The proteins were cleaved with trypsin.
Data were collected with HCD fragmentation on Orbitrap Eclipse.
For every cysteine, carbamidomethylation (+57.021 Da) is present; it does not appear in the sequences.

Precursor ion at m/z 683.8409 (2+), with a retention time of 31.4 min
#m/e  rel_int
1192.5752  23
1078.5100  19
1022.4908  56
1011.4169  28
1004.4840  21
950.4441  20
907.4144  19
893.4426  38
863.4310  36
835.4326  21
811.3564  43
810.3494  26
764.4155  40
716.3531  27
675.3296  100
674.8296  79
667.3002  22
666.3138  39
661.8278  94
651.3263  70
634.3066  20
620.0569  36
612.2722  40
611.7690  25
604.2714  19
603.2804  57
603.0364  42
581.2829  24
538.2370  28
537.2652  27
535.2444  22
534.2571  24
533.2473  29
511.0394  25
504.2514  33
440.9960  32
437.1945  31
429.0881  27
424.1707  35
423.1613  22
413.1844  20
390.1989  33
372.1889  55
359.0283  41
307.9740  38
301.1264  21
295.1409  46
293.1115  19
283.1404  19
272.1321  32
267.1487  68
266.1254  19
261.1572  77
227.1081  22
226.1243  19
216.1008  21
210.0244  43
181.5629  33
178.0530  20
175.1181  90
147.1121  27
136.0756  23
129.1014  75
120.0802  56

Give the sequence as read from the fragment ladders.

Precursor m/z 683.8409 at 2+ works out to 1365.667 Da neutral mass.

y ions in order from the C-terminus, measured from water plus a proton (19.018):
y1 175.1181: +156.1003 = R
y(n) 504.2514: +329.1333 = a gap that this step does not resolve
y(n) 651.3263: +147.0749 = F
y(n) 764.4155: +113.0892 = L/I
y(n) 893.4426: +129.0271 = E
y(n) 1022.4908: +129.0482 = E
Final y -> MH+: 344.18 = a gap that this step does not resolve

b series, N-terminal residue first, counted from a proton (1.007):
b(n) 603.2804: +602.2731 = a gap that this step does not resolve
b(n) 716.3531: +113.0727 = L/I
b(n) 863.4310: +147.0779 = F
b(n) 950.4441: +87.0131 = S
b(n) 1078.5100: +128.0659 = Q
Step from the last b ion to MH+ less water: 270.15 = a gap that fits N + R (order open)

Across the two ladders, b 1078.5100 to the complement of y 175.1181: 114.05 = N

These steps get as far as (344.18 Da)EELFSQNR, leaving the gaps open. L is written for L/I.

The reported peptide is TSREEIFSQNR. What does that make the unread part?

- TSR: calculated 344.181, observed 344.18
Total: 1365.664 Da calculated, 1365.667 Da from the precursor.

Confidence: 99%
Interpreted peaks: 675.33 -> p-NH3^2 | 175.12 -> y1 | 674.83 -> p-H2O^2 | 651.33 -> y5 | 603.28 -> b5 | 120.08 -> Imm-F | 1022.49 -> y8 | 372.19 -> internal-EIF-H2O | 764.42 -> y6 | 893.44 -> y7 | 863.43 -> b7 | 390.20 -> internal-EIF | 504.25 -> y4 | 272.13 -> y2-NH3 | 716.35 -> b6 | 581.28 -> y9-NH3^2 | 1192.58 -> b10 | 835.43 -> a7 | 1004.48 -> y8-H2O | 634.31 -> y5-NH3 | 950.44 -> b8 | 1078.51 -> b9